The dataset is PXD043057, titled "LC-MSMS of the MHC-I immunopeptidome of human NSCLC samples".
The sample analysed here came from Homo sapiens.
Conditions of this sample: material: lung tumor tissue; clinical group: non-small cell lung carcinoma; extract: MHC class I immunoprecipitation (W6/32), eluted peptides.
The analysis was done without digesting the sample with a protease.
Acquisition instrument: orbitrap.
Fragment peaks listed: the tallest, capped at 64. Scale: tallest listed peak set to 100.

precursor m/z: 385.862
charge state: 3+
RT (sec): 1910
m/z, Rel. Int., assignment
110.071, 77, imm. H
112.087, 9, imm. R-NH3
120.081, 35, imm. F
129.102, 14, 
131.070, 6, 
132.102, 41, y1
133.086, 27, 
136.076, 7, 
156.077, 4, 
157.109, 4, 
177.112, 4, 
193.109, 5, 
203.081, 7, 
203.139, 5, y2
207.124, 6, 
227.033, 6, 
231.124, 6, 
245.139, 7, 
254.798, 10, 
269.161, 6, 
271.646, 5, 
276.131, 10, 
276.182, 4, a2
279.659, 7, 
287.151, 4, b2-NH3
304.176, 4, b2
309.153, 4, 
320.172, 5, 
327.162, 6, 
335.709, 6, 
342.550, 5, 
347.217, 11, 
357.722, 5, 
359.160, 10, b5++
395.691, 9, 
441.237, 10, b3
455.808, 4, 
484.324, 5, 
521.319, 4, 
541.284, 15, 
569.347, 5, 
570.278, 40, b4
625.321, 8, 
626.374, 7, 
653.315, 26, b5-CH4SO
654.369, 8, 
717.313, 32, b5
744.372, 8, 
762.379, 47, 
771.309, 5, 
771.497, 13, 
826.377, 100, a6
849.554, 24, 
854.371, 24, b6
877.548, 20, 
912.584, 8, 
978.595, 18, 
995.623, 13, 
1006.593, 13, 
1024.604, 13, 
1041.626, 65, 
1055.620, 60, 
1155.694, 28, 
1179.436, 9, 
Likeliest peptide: RFHEM[+15.9949]HVAL
Confidence in the match: firm, 99%
Not ruled out: none
PTMs: oxidation on M5
Calculated monoisotopic mass: 1154.5655 Da
Backbone bonds with an ion: 7 of 8
Source protein: E3 ubiquitin-protein ligase TRAF7 (TRAF7, Q6Q0C0)
Protein positions: 297-305
Species: Homo sapiens
Observed mass: 1154.564 Da
Residues the ladder does not order: R1-F2